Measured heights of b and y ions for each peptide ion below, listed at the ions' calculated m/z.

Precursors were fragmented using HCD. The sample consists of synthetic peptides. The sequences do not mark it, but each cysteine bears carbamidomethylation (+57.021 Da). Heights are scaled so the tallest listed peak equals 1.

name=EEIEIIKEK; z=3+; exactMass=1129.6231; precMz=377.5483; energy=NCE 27
Ion m/z | Int. | Ion
517.3344 | 1.000 | y4
630.4185 | 0.927 | y5
404.2504 | 0.727 | y3
759.4611 | 0.636 | y6
436.7762 | 0.473 | y7 2+
315.7129 | 0.400 | y5 2+
380.2342 | 0.364 | y6 2+
276.1554 | 0.309 | y2
259.1708 | 0.218 | y4 2+
147.1128 | 0.146 | y1
259.0925 | 0.073 | b2
202.6288 | 0.036 | y3 2+
372.1765 | 0.036 | b3
501.2191 | 0.036 | b4
501.2975 | 0.036 | y8 2+
//

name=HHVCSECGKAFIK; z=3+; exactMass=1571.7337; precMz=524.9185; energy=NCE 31
Ion m/z | Int. | Ion
147.1128 | 1.000 | y1
275.1251 | 0.850 | b2
823.4495 | 0.790 | y7
718.3447 | 0.750 | y12 2+
649.8152 | 0.670 | y11 2+
412.2284 | 0.660 | y7 2+
657.2794 | 0.520 | b11 2+
478.3024 | 0.360 | y4
663.4188 | 0.340 | y6
583.7451 | 0.330 | b10 2+
713.8214 | 0.270 | b12 2+
600.2810 | 0.260 | y10 2+
750.2988 | 0.230 | b6
260.1969 | 0.220 | y2
534.2242 | 0.210 | b4
1039.5240 | 0.200 | y9
267.6157 | 0.190 | b4 2+
374.1935 | 0.180 | b3
375.6530 | 0.170 | b6 2+
1199.5547 | 0.170 | y10
520.2657 | 0.150 | y9 2+
621.2562 | 0.110 | b5
967.3509 | 0.090 | b8
910.3294 | 0.080 | b7
204.1363 | 0.070 | y3 2+
138.0662 | 0.060 | b2 2+
332.2130 | 0.060 | y6 2+
407.2653 | 0.060 | y3
//

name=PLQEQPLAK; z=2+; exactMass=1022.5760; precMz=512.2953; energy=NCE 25
Ion m/z | Int. | Ion
813.4465 | 1.000 | y7
211.1441 | 0.460 | b2
685.3879 | 0.330 | y6
926.5306 | 0.290 | y8
428.2867 | 0.230 | y4
339.2027 | 0.200 | b3
596.3038 | 0.130 | b5
463.7689 | 0.100 | y8 2+
218.1499 | 0.090 | y2
556.3453 | 0.090 | y5
147.1128 | 0.080 | y1
407.2269 | 0.080 | y7 2+
468.2453 | 0.080 | b4
877.4778 | 0.070 | b8
806.4407 | 0.060 | b7
331.2340 | 0.010 | y3
693.3566 | 0.010 | b6
//

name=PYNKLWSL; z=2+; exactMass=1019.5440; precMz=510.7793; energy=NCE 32
Ion m/z | Int. | Ion
219.1339 | 1.000 | y2
760.4352 | 0.680 | y6
132.1019 | 0.660 | y1
923.4985 | 0.590 | y7
616.3453 | 0.540 | b5
503.2613 | 0.510 | b4
261.1234 | 0.480 | b2
375.1663 | 0.320 | b3
445.2320 | 0.310 | b7 2+
802.4246 | 0.290 | b6
646.3923 | 0.230 | y5
401.7159 | 0.200 | b6 2+
889.4567 | 0.190 | b7
405.2133 | 0.180 | y3
518.2973 | 0.060 | y4
308.6763 | 0.030 | b5 2+
//

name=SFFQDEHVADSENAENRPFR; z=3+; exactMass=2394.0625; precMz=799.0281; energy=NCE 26
Ion m/z | Int. | Ion
943.4248 | 1.000 | y16 2+
1080.9883 | 0.827 | y18 2+
610.2944 | 0.788 | y10 2+
821.3900 | 0.750 | y14 2+
1007.4541 | 0.673 | y17 2+
235.1077 | 0.654 | b2
703.3264 | 0.596 | y12 2+
885.9113 | 0.500 | y15 2+
752.8606 | 0.481 | y13 2+
382.1761 | 0.212 | b3
502.2570 | 0.212 | y8 2+
891.3632 | 0.173 | b7
345.1957 | 0.154 | y5 2+
1176.4956 | 0.154 | b10
990.4316 | 0.135 | b8
625.2617 | 0.096 | b5
175.1190 | 0.077 | y1
667.8078 | 0.077 | y11 2+
419.2401 | 0.058 | y3
510.2347 | 0.058 | b4
988.9221 | 0.019 | b17 2+
1061.4686 | 0.019 | b9
//

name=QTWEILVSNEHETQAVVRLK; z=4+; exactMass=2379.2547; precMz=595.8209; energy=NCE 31
Ion m/z | Int. | Ion
755.9023 | 1.000 | y13 2+
805.4365 | 0.660 | y14 2+
861.9785 | 0.300 | y15 2+
515.3664 | 0.220 | y4
685.4719 | 0.170 | y6
712.3862 | 0.140 | y12 2+
590.8435 | 0.120 | y10 2+
614.4348 | 0.120 | y5
658.3195 | 0.100 | b5
918.5205 | 0.100 | y16 2+
147.1128 | 0.080 | y1
230.1135 | 0.080 | b2
537.2934 | 0.080 | y14 3+
545.2354 | 0.080 | b4
655.3647 | 0.080 | y11 2+
416.2980 | 0.070 | y3
504.2706 | 0.070 | y13 3+
574.9881 | 0.070 | y15 3+
771.4036 | 0.070 | b6
914.5782 | 0.070 | y8
983.0418 | 0.050 | y17 2+
1043.6207 | 0.050 | y9
813.5305 | 0.040 | y7
307.7210 | 0.020 | y5 2+
343.2396 | 0.010 | y6 2+
475.2599 | 0.010 | y12 3+
612.6828 | 0.010 | y16 3+
//